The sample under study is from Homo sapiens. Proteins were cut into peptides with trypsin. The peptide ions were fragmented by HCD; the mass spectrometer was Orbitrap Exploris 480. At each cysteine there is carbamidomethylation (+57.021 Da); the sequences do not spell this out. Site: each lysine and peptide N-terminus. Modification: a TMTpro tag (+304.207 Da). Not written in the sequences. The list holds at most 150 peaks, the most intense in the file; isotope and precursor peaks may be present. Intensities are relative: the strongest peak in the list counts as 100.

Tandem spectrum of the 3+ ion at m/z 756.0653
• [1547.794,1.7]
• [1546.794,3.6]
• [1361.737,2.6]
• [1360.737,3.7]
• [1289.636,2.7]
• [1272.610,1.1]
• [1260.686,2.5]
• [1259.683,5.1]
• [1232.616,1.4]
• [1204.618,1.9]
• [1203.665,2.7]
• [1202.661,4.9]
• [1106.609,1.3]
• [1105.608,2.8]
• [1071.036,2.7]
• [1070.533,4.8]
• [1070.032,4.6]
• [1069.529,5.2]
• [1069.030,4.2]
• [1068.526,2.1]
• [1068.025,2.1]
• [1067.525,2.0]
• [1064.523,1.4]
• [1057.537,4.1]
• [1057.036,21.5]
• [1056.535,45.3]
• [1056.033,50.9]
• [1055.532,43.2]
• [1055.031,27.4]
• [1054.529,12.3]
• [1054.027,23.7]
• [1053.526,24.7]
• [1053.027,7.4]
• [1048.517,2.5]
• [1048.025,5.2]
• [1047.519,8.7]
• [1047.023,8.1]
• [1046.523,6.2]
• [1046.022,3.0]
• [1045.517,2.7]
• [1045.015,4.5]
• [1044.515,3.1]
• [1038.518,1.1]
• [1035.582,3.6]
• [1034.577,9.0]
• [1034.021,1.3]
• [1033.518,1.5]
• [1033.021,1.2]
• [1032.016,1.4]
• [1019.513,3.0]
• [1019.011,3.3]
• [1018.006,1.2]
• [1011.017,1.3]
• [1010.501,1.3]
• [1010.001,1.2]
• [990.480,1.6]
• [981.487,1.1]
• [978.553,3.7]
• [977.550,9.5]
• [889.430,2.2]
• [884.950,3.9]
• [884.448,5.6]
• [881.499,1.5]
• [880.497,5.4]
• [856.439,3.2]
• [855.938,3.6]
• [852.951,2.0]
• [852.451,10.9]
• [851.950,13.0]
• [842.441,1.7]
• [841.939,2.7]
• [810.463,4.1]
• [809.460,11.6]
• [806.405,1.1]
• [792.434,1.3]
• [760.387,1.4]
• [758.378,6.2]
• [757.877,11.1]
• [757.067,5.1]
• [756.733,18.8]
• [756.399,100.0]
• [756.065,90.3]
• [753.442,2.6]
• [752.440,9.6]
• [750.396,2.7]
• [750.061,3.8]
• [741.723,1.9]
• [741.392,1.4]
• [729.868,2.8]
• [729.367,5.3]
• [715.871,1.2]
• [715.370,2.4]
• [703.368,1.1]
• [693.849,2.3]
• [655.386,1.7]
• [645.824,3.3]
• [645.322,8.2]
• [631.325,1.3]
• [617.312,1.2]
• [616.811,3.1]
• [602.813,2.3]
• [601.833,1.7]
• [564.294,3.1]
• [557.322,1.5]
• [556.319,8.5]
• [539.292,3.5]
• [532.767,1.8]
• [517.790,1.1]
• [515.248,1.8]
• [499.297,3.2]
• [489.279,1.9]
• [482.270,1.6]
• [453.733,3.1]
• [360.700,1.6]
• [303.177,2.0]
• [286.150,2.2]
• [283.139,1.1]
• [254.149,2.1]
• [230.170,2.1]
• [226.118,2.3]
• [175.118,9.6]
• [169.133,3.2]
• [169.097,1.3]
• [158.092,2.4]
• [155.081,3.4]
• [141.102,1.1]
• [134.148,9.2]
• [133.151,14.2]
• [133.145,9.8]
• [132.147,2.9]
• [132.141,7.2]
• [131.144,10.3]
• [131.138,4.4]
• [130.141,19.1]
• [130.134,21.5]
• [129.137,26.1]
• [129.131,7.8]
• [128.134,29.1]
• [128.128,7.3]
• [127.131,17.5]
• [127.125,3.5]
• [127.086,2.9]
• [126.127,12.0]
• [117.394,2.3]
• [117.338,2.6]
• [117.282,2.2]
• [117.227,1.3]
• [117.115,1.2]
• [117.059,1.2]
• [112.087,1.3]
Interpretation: SGDRGETGPAGPAGPVGPVGAR
Estimated probability: 99%
Chemical formula: C89[13C]7H157N29[15N]2O32; Calculated monoisotopic mass: 2265.1786 Da; Precursor mass error: -2.0 ppm; Share of listed intensity explained: 64%; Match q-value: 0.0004; Species: Homo sapiens; Observed mass: 2265.174 Da; Order not fixed by the main ion series: S1-D3, G5-E6, P18-V19
Explained peaks: 112.087 immonium R-NH3; 126.127 tag reporter; 127.086 internal GP-CO; 127.125 tag reporter; 127.131 tag reporter; 128.128 tag reporter; 128.134 tag reporter; 129.131 tag reporter; 129.137 tag reporter; 130.134 tag reporter; 130.141 tag reporter; 131.138 tag reporter; 131.144 tag reporter; 132.141 tag reporter; 132.147 tag reporter; 133.145 tag reporter; 133.151 tag reporter; 134.148 tag reporter; 141.102 internal PA-CO; 155.081 internal GP; 158.092 y1-NH3; 169.097 internal PA; 175.118 y1; 226.118 internal GPA; 254.149 internal GPV; 283.139 internal GPAG; 286.150 y3-NH3; 303.177 y3; 360.700 b4++; 453.733 b6++; 482.270 y5-NH3; 489.279 y11++; 499.297 y5; 517.790 y12++; 532.767 b8++; 539.292 y6-NH3; 556.319 y6; 557.322 y6 M+1; 564.294 b3; 601.833 y14++; 616.811 b10++; 617.312 b10++ M+1; 645.322 b11++; 645.824 b11++ M+1; 655.386 y7; 693.849 b12++; 703.368 b4-NH3; 729.367 b13++; 729.868 b13++ M+1; 750.061 p-H2O+++; 750.396 p-H2O+++ M+1; 752.440 y8; 753.442 y8 M+1; 756.065 p+++; 756.399 p+++ M+1; 756.733 p+++ M+2; 757.067 p+++ M+3; 757.877 b14++; 758.378 b14++ M+1; 760.387 b5-NH3; 792.434 y9-NH3; 806.405 b15++; 809.460 y9; 810.463 y9 M+1; 851.950 y19++; 852.451 y19++ M+1; 852.951 y19++ M+2; 855.938 b16++; 856.439 b16++ M+1; 880.497 y10; 881.499 y10 M+1; 884.448 b17++; 884.950 b17++ M+1; 889.430 b6-NH3; 977.550 y11; 978.553 y11 M+1; 990.480 b7-NH3; 1011.017 b20++; 1034.577 y12; 1035.582 y12 M+1; 1064.523 b8; 1105.608 y13; 1106.609 y13 M+1; 1202.661 y14; 1203.665 y14 M+1; 1204.618 a10; 1232.616 b10; 1259.683 y15; 1260.686 y15 M+1; 1272.610 b11-NH3; 1289.636 b11; 1360.737 y16; 1361.737 y16 M+1; 1546.794 y18; 1547.794 y18 M+1